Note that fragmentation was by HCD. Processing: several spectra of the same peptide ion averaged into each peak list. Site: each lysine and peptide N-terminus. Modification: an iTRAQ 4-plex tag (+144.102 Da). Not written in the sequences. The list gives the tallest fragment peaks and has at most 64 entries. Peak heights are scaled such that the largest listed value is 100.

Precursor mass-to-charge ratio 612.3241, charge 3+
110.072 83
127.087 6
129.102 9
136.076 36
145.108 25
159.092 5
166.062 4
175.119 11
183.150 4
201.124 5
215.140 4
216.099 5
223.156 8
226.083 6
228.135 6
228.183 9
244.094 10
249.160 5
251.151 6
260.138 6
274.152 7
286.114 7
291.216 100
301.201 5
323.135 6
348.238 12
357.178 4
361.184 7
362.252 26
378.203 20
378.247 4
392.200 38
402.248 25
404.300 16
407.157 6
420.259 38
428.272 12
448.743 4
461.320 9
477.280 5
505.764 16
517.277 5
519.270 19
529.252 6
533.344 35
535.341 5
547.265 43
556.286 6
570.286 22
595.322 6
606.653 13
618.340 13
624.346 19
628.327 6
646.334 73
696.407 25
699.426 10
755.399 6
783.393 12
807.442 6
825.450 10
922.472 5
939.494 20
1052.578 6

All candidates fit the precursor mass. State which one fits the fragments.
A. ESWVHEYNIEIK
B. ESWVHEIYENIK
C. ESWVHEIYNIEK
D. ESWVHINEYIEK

D, namely ESWVHINEYIEK. Matched b and y ions: 11 for A, 10 for B, 11 for C and 17 for D.

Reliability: very strong
Explained peaks:
291.216 → y1
420.259 → y2
533.344 → y3
696.407 → y4
825.450 → y5
939.494 → y6
1052.578 → y7
595.322 → y8(2+)
274.152 → b1
361.184 → b2
547.265 → b3
646.334 → b4
783.393 → b5
392.200 → b5(2+)
448.743 → b6(2+)
505.764 → b7(2+)
570.286 → b8(2+)
402.248 → y2-H2O
807.442 → y5-H2O
922.472 → y6-NH3
529.252 → b3-H2O
628.327 → b4-H2O
519.270 → a3
618.340 → a4
755.399 → a5
606.653 → precursor-NH3(3+)
216.099 → int NE-CO
223.156 → int HI-CO
226.083 → int NE-H2O
228.135 → int IN
244.094 → int NE
251.151 → int HI
357.178 → int INE
407.157 → int NEY
110.072 → Imm-H
136.076 → Imm-Y
159.092 → Imm-W
145.108 → intact tag